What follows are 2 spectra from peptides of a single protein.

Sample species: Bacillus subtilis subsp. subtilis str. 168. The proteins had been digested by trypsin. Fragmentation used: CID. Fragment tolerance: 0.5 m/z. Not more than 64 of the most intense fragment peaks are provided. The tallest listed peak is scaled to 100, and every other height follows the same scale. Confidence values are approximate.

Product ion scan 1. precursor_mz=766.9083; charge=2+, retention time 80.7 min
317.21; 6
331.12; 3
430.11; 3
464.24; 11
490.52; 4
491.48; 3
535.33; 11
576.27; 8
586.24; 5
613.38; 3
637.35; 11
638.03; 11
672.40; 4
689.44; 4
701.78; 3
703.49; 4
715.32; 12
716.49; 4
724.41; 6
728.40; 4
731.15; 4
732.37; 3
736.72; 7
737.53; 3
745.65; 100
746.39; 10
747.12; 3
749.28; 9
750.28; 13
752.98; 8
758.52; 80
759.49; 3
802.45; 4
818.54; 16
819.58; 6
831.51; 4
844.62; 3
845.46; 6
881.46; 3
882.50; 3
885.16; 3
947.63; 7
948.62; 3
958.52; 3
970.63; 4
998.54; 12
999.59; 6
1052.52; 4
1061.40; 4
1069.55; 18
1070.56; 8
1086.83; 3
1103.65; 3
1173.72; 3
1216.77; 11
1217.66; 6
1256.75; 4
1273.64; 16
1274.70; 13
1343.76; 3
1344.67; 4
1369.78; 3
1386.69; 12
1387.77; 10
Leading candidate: [Carbamyl]-SEAVREPSVAFGIK [85%]
Explained peaks:
- 317.21: y3 +GIK
- 464.24: y4 +F
- 535.33: y5 +A
- 818.54: y8 +PSV
- 947.63: y9 +E
- 1103.65: y10 +R
- 331.12: b3 +[Carbamyl]-SEA
- 430.11: b4 +V
- 586.24: b5 +R
- 715.32: b6 +E
- 998.54: b9 +PSV
- 1069.55: b10 +A
- 1216.77: b11 +F
- 1273.64: b12 +G
- 1386.69: b13 +I
- 703.49: y7-18
- 881.46: b8-18
- 1052.52: b10-17
- 1369.78: b13-17
- 637.35: y12^2+ or b12^2+
- 716.49: b6 isotope
- 819.58: y8 isotope
- 948.62: y9 isotope
- 999.59: b9 isotope
- 1070.56: b10 isotope
- 1217.66: b11 isotope
- 1274.70: b12 isotope
- 1387.77: b13 isotope

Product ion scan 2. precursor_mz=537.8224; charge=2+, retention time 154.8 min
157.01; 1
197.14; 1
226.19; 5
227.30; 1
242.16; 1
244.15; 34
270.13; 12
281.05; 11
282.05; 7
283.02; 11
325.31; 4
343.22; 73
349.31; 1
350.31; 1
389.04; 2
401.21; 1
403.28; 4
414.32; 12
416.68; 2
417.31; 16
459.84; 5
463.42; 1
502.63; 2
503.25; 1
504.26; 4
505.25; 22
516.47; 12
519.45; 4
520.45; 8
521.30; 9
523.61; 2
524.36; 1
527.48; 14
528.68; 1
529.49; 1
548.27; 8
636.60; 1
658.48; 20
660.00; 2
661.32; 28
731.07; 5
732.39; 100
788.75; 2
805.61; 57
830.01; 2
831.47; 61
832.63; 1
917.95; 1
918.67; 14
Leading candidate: [Carbamyl]-LIFMIAVPK [90%]
Explained peaks:
- 244.15: y2 +PK
- 343.22: y3 +V
- 414.32: y4 +A
- 527.48: y5 +I
- 658.48: y6 +M
- 805.61: y7 +F
- 403.28: y7^2+
- 918.67: y8 +I
- 459.84: y8^2+
- 270.13: b2 +[Carbamyl]-LI
- 417.31: b3 +F
- 548.27: b4 +M
- 661.32: b5 +I
- 732.39: b6 +A
- 831.47: b7 +V
- 226.19: y2-18
- 325.31: y3-18
- 528.68: y5 isotope
- 832.63: b7 isotope

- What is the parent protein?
  PTS system mannose-specific EIIBCA component (manP, O31645).

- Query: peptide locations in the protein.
  SEAVREPSVAFGIK (569-582), LIFMIAVPK (598-606).

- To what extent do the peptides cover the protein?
  The sequence coverage is 23 of 650 residues, equal to 4%.